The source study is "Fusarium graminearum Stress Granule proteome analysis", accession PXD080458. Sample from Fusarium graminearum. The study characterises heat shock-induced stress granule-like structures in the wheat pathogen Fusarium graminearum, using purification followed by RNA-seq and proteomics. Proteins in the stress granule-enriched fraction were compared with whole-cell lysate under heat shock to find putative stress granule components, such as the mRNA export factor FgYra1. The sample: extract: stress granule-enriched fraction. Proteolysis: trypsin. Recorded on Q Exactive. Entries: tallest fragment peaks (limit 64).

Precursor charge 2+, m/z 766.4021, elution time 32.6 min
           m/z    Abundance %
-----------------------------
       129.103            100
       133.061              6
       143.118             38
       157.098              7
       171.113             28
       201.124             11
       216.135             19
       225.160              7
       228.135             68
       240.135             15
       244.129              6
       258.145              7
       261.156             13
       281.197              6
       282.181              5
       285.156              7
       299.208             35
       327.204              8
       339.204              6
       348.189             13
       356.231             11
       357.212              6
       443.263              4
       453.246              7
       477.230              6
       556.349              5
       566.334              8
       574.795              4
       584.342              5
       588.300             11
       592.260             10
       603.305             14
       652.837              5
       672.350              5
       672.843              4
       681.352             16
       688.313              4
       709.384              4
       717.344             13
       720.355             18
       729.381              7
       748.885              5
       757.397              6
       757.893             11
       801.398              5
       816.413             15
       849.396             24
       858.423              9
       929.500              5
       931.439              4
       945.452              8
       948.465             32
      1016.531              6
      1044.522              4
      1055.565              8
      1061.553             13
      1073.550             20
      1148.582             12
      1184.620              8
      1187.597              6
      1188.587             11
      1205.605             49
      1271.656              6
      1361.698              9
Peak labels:
| m/z | ion |
|---|---|
| 129.103 | int(GV-CO) |
| 133.061 | y1 |
| 143.118 | a2 |
| 157.098 | int(GV) |
| 171.113 | b2 |
| 201.124 | int(SL) |
| 216.135 | int(SK) |
| 228.135 | b3 |
| 240.135 | int(EK-H2O) |
| 244.129 | y2-NH3 |
| 258.145 | int(EK) |
| 261.156 | y2 |
| 299.208 | a4 |
| 327.204 | b4 |
| 339.204 | int(VEK-H2O) |
| 348.189 | y3 |
| 357.212 | int(VEK) |
| 453.246 | b6-H2O |
| 477.230 | y4 |
| 556.349 | a7 |
| 566.334 | b7-H2O |
| 574.795 | y10(2+) |
| 584.342 | b7 |
| 592.260 | y5 |
| 603.305 | y11(2+) |
| 652.837 | y12(2+) |
| 672.350 | y13-H2O(2+) |
| 672.843 | y13-NH3(2+) |
| 681.352 | y13(2+) |
| 720.355 | y6 |
| 729.381 | y14-NH3(2+) |
| 757.397 | precursor-H2O(2+) |
| 757.893 | precursor-NH3(2+) |
| 849.396 | y7 |
| 931.439 | y8-NH3 |
| 948.465 | y8 |
| 1044.522 | y9-NH3 |
| 1061.553 | y9 |
| 1148.582 | y10 |
| 1184.620 | b12 |
| 1187.597 | y11-H2O |
| 1188.587 | y11-NH3 |
| 1205.605 | y11 |
| 1271.656 | b13 |
| 1361.698 | y13 |
Peptide call: GLGVGSLVEKDESKN [99%]
Formula: C64H110N18O25; Monoisotopic mass: 1530.7890 Da; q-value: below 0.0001; Residues whose order the peaks leave open: G1-L2